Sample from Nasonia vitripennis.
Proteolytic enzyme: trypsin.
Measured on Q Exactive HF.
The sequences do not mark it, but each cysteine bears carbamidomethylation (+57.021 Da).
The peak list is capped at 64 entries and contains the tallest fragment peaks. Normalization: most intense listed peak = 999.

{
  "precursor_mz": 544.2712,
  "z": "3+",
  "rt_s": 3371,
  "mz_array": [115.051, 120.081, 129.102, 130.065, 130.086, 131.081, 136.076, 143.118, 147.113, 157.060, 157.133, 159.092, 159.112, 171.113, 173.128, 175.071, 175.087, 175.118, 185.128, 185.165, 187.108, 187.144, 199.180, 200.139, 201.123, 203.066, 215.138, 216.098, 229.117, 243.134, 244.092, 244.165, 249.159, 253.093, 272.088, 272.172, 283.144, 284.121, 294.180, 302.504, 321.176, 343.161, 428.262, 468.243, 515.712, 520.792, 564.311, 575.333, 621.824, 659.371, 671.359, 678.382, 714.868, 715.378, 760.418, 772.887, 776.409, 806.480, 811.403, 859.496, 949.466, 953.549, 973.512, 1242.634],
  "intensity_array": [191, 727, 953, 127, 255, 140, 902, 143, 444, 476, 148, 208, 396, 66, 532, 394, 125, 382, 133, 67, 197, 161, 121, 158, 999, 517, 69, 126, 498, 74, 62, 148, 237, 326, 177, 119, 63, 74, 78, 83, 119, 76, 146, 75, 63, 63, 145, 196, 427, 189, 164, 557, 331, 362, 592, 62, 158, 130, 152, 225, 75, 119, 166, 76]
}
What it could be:
- SDSVDSSFKPLFSSK | 99%
Elemental formula: C72H111N17O26
Backbone bonds with an ion: 11 of 14
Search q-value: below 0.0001
Species: Nasonia vitripennis
Residues the ladder does not order: S1-D2, P10-L11
Fragment assignments:
m/z 129.10: y(1)-H2O
m/z 120.08: imm. F
m/z 678.38: y(6)
m/z 203.07: b(2)
m/z 147.11: y(1)
m/z 621.82: y(11)++
m/z 175.07: a(2)
m/z 714.87: y(13)++
m/z 130.09: y(1)-NH3
m/z 272.09: b(3)-H2O
m/z 671.36: y(12)++
m/z 564.31: y(10)++
m/z 806.48: y(7)
m/z 321.18: y(3)
m/z 953.55: y(8)
m/z 1242.63: y(11)
m/z 468.24: y(4)
m/z 520.79: y(9)++